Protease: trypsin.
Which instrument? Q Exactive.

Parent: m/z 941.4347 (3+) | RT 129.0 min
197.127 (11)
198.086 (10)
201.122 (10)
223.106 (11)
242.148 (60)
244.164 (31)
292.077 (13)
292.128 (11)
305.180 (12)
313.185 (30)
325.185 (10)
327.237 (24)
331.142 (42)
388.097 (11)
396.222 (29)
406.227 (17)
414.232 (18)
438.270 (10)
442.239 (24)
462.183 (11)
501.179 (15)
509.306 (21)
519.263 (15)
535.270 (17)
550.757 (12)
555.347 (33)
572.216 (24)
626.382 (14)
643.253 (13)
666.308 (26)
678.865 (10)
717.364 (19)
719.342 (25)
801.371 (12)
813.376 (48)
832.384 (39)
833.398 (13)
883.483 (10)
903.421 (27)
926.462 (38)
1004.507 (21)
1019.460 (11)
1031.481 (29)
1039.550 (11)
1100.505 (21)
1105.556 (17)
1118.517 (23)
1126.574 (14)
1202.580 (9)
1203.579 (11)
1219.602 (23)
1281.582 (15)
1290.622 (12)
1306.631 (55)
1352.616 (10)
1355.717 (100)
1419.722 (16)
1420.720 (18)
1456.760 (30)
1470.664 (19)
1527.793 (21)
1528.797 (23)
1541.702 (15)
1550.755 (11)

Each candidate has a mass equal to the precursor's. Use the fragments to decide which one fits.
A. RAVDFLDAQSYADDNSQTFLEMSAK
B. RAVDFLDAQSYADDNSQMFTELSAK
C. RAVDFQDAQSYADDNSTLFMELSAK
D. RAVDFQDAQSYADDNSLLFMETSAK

RAVDFQDAQSYADDNSLLFMETSAK, option D.

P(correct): 99%
Interpreted peaks: 305.180 -> y3 | 406.227 -> y4 | 535.270 -> y5 | 666.308 -> y6 | 813.376 -> y7 | 926.462 -> y8 | 1039.550 -> y9 | 1126.574 -> y10 | 1470.664 -> y13 | 1541.702 -> y14 | 442.239 -> b4 | 717.364 -> b6 | 832.384 -> b7 | 903.421 -> b8 | 1031.481 -> b9 | 1118.517 -> b10 | 1281.582 -> b11 | 1352.616 -> b12 | 201.122 -> y2-17 | 1100.505 -> b10-18 | 550.757 -> b10-18^2+
Looks chimeric with: IGAIATPDFIQEAPTLPK (2+), giving 242.148 -> b3 | 244.164 -> y2 | 555.347 -> y5 | 626.382 -> y6 | 883.483 -> y8 | 1355.717 -> y12 | 1456.760 -> y13 | 1527.793 -> y14